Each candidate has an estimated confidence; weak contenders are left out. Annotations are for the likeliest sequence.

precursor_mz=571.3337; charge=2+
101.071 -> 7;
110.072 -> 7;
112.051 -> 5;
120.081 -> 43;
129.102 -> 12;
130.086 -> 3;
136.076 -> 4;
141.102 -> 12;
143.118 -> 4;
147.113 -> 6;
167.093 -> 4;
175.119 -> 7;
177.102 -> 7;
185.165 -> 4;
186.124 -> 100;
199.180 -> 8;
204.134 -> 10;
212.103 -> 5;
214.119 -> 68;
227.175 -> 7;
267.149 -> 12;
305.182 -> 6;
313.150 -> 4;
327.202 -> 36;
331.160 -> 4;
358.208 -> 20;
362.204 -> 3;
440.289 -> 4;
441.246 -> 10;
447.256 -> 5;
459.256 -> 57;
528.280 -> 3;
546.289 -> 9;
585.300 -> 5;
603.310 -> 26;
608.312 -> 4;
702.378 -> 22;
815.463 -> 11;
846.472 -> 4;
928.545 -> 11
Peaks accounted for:
ion	m/z
y1-H2O+	129.102
y1-NH3+	130.086
y1+	147.113
a2+	186.124
internal LL-CO	199.180
y2+	204.134
b2+	214.119
internal LL	227.175
y3+	305.182
internal PGTG	313.150
b3+	327.202
y4+	362.204
b4+	440.289
y5-H2O+	441.246
y5+	459.256
y6-H2O+	528.280
y6+	546.289
y7-H2O+	585.300
y7+	603.310
y8+	702.378
y9+	815.463
y10+	928.545
Possible identities:
  (cam)-GVLLVGSPGTGK: 75%

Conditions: This sample is of Methylomonas sp. origin. Conditions of this sample: strain: DH-1; material: cells; medium: nitrate mineral salts medium with 20% methane. Digestion enzyme: trypsin. Instrument = Q Exactive Plus; fragmentation = HCD.